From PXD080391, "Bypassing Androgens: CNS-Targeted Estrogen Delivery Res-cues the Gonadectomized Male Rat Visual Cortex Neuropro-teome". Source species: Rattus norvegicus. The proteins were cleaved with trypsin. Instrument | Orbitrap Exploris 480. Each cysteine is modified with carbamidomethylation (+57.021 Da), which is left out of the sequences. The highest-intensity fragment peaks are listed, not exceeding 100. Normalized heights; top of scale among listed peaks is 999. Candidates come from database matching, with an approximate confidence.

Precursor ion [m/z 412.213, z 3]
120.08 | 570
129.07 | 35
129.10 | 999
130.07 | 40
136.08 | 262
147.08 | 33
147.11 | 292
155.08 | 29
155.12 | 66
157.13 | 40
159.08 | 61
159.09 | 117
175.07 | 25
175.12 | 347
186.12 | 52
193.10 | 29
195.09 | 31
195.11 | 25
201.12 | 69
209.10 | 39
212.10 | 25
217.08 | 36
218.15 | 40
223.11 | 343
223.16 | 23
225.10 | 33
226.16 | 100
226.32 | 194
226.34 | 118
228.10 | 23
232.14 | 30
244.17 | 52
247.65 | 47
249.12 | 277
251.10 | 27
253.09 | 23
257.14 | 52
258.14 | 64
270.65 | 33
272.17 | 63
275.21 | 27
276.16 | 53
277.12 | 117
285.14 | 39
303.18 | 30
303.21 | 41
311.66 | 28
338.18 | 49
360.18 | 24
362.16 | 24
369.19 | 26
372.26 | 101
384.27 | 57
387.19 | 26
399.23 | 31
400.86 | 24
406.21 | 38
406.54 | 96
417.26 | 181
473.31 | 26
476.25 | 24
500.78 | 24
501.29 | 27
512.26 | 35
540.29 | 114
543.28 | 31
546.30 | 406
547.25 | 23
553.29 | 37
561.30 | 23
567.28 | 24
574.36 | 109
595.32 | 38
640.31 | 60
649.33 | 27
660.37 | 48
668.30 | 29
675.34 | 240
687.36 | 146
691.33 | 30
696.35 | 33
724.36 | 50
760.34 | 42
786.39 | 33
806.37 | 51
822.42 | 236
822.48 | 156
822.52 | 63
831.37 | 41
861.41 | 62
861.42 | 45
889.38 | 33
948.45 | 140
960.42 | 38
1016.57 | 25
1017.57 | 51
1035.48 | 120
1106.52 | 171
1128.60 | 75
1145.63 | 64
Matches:
- KASSWNREEK (0.90)
Modifications: none | Monoisotopic mass: 1233.6102 Da | Matched intensity: 28% | Backbone bonds with an ion: 8 of 9 | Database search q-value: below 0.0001 | Measured neutral mass: 1233.617 Da | Stretches of unproven order: R7-E8
Ions assigned:
y1-H2O	129.10
y1	147.11
immonium W	159.09
y2-H2O	258.14
y2	276.16
y5 2+	338.18
y3-H2O	387.19
parent-H2O 3+	406.21
parent-NH3 3+	406.54
y4	561.30
y5	675.34
y6	861.42
y7	948.45
y8	1035.48
y9	1106.52